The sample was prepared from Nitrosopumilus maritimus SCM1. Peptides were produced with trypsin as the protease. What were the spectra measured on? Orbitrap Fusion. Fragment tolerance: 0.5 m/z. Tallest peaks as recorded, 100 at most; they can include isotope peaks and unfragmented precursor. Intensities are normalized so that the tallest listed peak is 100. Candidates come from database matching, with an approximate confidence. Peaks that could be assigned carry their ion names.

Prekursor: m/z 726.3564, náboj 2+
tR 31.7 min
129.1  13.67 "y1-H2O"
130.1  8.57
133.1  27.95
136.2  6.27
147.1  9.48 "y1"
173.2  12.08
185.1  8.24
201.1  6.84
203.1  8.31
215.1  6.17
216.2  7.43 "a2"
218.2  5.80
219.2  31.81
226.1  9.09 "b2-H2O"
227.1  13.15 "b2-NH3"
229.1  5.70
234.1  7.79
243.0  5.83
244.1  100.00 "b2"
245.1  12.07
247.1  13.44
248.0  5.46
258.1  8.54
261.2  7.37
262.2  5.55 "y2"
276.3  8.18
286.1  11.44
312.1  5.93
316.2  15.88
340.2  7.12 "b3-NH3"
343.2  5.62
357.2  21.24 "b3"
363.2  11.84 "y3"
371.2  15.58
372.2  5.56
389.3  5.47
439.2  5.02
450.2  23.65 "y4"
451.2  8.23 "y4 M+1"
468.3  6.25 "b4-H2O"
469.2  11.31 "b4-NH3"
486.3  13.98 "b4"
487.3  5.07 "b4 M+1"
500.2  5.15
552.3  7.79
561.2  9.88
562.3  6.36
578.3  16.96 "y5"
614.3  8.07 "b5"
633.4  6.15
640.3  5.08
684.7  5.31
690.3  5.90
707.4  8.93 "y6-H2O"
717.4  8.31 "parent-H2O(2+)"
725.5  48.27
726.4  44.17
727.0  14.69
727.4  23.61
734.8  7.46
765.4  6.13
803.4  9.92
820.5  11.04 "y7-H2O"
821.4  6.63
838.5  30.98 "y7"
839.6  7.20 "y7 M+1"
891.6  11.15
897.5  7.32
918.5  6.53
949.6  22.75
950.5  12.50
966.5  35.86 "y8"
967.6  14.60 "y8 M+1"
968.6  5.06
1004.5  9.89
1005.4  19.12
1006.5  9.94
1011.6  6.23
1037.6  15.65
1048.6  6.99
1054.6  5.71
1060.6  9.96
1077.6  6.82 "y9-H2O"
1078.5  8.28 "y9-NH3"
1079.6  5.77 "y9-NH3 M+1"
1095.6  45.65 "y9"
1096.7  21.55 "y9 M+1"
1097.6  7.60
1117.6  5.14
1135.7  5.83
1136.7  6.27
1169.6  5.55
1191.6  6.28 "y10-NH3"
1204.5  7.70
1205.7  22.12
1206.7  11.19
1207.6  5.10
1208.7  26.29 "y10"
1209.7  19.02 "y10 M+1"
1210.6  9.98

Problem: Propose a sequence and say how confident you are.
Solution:
1. DQLEQIFQSTDK: confident, 99%